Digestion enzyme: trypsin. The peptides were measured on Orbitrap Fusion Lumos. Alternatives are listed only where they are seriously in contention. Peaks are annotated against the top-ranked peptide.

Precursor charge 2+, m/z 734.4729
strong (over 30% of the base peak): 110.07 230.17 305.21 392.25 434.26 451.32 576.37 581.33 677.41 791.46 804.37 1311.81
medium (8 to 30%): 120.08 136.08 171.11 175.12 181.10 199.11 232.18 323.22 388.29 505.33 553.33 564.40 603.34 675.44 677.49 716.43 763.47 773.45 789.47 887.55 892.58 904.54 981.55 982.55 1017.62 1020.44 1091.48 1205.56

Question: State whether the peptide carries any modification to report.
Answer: Yes. On the peptide: a TMTpro tag on the N-terminus and a TMTpro tag on K8.

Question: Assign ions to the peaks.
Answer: 451.32 y1, 564.40 y2, 677.49 y3, 892.58 y5, 392.25 b1, 505.33 b2, 576.37 b3, 791.46 b5, 904.54 b6, 1017.62 b7, 773.45 b5-H2O, 763.47 a5, 305.21 whole tag

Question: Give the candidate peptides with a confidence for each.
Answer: (tmtpro)-SLASQLIK(tmtpro) (prob. 99%)